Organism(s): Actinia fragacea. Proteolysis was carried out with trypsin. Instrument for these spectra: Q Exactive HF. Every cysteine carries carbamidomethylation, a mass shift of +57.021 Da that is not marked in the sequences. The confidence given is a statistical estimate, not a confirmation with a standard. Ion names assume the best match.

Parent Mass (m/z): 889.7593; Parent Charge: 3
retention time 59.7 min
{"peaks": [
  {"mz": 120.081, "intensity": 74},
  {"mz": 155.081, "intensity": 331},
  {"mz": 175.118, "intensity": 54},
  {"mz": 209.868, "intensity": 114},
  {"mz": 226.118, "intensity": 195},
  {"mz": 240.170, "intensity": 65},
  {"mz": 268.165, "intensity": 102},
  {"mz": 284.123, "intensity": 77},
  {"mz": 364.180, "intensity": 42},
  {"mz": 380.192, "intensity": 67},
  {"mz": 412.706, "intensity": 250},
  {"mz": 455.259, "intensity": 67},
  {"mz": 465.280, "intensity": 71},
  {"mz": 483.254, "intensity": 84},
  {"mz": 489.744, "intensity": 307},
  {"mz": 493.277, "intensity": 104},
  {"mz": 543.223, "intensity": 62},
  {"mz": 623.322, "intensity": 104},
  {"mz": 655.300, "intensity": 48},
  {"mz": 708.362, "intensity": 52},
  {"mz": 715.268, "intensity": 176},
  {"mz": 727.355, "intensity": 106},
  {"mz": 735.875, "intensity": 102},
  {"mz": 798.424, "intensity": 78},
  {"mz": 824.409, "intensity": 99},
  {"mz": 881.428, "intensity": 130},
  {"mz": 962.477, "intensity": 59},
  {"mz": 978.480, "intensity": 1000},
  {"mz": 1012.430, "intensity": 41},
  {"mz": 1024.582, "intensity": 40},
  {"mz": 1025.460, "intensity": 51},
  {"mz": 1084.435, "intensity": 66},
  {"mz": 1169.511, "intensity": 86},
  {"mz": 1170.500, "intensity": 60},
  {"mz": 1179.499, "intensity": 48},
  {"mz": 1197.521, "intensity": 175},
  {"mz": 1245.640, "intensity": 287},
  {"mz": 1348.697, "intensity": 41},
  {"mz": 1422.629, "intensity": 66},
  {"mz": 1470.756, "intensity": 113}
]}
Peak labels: 175.118 y1 +R | 727.355 y7 | 364.180 y7^2+ | 824.409 y8 +P | 412.706 y8^2+ | 881.428 y9 +G | 978.480 y10 +P | 489.744 y10^2+ | 1245.640 y13 +PGL | 623.322 y13^2+ | 1470.756 y16 +PGA | 735.875 y16^2+ | 1084.435 b13 | 1197.521 b14 +L | 1422.629 b17 +PGA | 1179.499 b14-18 | 155.081 internal PG | 226.118 internal GAP | 268.165 internal GLP | 284.123 internal PGE | 380.192 internal PGAPG | 493.277 internal PGAPGL
Match: GDPGEM(ox)GAPGAAGLPGAPGLPGPPGPM(ox)GPR [55%] or GDPGEMGAP(ox)GAAGLPGAPGLPGPPGPM(ox)GPR [30%]
Neutral mass: 2666.256 Da